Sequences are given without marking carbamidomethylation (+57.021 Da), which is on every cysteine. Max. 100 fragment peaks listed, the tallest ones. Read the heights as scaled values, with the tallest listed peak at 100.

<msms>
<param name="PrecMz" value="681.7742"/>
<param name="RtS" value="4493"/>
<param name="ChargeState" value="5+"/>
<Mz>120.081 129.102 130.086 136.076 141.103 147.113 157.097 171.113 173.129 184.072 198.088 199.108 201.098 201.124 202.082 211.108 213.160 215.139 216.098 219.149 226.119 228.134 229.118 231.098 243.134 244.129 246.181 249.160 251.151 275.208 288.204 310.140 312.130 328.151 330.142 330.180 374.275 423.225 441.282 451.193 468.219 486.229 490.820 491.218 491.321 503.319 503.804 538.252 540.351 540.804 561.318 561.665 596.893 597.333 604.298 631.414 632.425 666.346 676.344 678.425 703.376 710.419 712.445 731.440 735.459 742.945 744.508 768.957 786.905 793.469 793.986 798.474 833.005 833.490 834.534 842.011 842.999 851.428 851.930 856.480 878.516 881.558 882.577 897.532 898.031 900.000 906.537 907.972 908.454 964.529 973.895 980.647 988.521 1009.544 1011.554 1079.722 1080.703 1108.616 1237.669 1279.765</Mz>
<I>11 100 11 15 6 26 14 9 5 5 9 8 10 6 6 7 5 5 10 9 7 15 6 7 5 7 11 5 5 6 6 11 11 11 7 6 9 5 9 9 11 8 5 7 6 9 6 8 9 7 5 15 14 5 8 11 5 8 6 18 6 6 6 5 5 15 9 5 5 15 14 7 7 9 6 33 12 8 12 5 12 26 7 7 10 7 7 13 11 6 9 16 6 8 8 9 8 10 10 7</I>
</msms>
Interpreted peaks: 147.113 -> y1 +K, 246.181 -> y2 +V, 503.319 -> y5 +GSL, 631.414 -> y6 +K, 881.558 -> y8 +HL, 441.282 -> y8(2+), 490.820 -> y9(2+) +V, 540.351 -> y10(2+) +V, 596.893 -> y11(2+) +L, 678.425 -> y12(2+) +Y, 742.945 -> y13(2+) +E, 793.469 -> y14(2+) +T, 561.665 -> y15(3+) +P, 157.097 -> b2 +GV, 486.229 -> b6, 908.454 -> b10, 130.086 -> y1-17, 215.139 -> y4-17(2+), 833.490 -> y15-17(2+), 468.219 -> b6-18, 129.102 -> a2, 171.113 -> PT-28 internal, 173.129 -> SL-28 internal, 184.072 -> GGS-18 internal, 198.088 -> SQ-18 internal, 199.108 -> PT internal, 201.124 -> SL internal, 202.082 -> GGS internal, 213.160 -> LV internal, 216.098 -> SQ internal, 226.119 -> QP internal, 229.118 -> DI internal, 231.098 -> TE internal, 243.134 -> EL internal, 244.129 -> DK internal, 251.151 -> HL internal, 310.140 -> PPD internal, 328.151 -> EPT internal, 330.142 -> GGSQ internal, 423.225 -> PPDI internal, 538.252 -> PPDID internal, 604.298 -> PTEYL internal, 666.346 -> PPDIDK internal, 136.076 -> immonium Y, 491.321 -> y9(2+)+i
Suggested sequence: GVGGSQPPDIDKTELVEPTEYLVVHLKGSLVK
Confidence: near certain
Modified residues: none
Monoisotopic mass: 3403.8239 Da
Mass error: +3.1 ppm
Bonds covered: 15 of 31
Protein: Aminopeptidase N (ANPEP, P15144)
Residues: 141-172
Measured neutral mass: 3403.835 Da
Order taken from the database: G1-V2, G3-Q6, P7-I10, D11-E17, H25-L26, G28-L30

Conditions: Sampled organism(s): Homo sapiens. Sample details: clinical group: histologically normal; time: fetal; material: gut; extract: basic reversed-phase peptide fractionation; method: basic reversed-phase fractionation, LTQ Orbitrap Elite; fraction: 13. Enzyme: trypsin. The technique used to fragment the peptides was HCD.